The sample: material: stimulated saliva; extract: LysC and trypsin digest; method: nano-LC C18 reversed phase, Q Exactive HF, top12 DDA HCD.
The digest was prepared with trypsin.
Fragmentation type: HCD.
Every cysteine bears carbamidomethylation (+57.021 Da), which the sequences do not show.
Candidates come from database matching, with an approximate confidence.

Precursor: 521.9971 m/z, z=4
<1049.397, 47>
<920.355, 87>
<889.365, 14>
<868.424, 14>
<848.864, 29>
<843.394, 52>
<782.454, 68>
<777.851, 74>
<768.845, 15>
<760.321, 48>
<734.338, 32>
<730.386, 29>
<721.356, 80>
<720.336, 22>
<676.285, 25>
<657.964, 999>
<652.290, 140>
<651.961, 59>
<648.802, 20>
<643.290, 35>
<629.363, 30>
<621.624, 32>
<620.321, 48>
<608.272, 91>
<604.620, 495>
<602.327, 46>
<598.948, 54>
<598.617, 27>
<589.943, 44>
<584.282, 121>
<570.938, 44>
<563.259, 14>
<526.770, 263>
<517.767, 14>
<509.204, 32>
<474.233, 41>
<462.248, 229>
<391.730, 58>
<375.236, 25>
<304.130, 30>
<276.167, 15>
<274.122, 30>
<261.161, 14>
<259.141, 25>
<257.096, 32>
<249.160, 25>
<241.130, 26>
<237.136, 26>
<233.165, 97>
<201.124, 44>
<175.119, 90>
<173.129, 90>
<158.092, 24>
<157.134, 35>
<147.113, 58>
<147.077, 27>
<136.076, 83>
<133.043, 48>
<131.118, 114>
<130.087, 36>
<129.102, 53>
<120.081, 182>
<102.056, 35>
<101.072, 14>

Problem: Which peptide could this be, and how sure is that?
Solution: LCTRSGNEDEFRNMVTR - 99%

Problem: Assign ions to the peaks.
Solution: 175.119 -> y1+, 276.167 -> y2+, 375.236 -> y3+, 620.321 -> y5+, 462.248 -> y7++, 526.770 -> y8++, 584.282 -> y9++, 648.802 -> y10++, 734.338 -> y12++, 777.851 -> y13++, 570.938 -> y14+++, 604.620 -> y15+++, 657.964 -> y16+++, 274.122 -> b2+, 158.092 -> y1-NH3+, 259.141 -> y2-NH3+, 517.767 -> y8-H2O++, 768.845 -> y13-H2O++, 173.129 -> int VT-CO, 201.124 -> int VT, 102.056 -> Imm-E, 120.081 -> Imm-F, 133.043 -> Imm-C(cam)

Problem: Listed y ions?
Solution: y1, y2, y3, y5, y7, y8, y9, y10, y12, y13, y14, y15 and y16.

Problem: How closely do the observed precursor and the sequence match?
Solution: Theory gives m/z 521.9955; the error is then +3.1 ppm.